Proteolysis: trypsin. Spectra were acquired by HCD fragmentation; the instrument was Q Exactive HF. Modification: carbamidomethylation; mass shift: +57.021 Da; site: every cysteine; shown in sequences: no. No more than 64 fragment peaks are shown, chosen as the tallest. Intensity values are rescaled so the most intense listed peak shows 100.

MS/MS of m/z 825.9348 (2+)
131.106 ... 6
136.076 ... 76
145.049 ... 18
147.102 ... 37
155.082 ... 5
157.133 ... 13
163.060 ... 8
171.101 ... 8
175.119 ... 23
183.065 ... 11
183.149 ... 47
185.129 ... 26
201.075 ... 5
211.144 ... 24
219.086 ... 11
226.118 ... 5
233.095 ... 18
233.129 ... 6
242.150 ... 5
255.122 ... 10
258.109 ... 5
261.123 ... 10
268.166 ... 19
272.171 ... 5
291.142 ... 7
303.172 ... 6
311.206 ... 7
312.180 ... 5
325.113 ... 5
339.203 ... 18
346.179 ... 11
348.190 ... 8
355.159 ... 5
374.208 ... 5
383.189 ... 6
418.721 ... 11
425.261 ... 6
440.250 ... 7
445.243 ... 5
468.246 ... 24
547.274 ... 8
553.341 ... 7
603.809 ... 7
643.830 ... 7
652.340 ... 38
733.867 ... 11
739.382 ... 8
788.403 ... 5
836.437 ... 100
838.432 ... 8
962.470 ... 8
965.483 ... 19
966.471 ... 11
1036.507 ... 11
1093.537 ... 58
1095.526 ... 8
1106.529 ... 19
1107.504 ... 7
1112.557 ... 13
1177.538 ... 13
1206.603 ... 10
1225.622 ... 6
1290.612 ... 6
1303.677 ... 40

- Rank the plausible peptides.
  IAYPLGAEPGQELHR [confident]

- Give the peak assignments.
  immonium Y (136.08), PG internal (155.08), a2 (157.13), y1 (175.12), PL-28 internal (183.15), b2 (185.13), PL internal (211.14), YP-28 internal (233.13), LGA internal (242.15), QE internal (258.11), YP internal (261.12), PLG internal (268.17), y2 (312.18), PLGA internal (339.20), b3 (348.19), GAEP internal (355.16), YPL internal (374.21), y7^2 (418.72), y3 (425.26), b4 (445.24), PLGAE internal (468.25), y10^2 (547.27), y11^2 (603.81), y12-17^2 (643.83), y12^2 (652.34), y13^2 (733.87), y6 (739.38), y7 (836.44), y8 (965.48), y9 (1036.51), y10 (1093.54), y11 (1206.60), y12 (1303.68)

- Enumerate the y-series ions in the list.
  y1, y2, y3, y6, y7, y8, y9, y10, y11, y12 and y13.

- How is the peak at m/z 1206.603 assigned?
  m/z 1206.603 is identified as y11, representing the last 11 residues (LGAEPGQELHR), charge 1+.

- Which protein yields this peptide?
  Central pair complex 1 (CPC1, Q6J4H1), residues 1810 to 1824.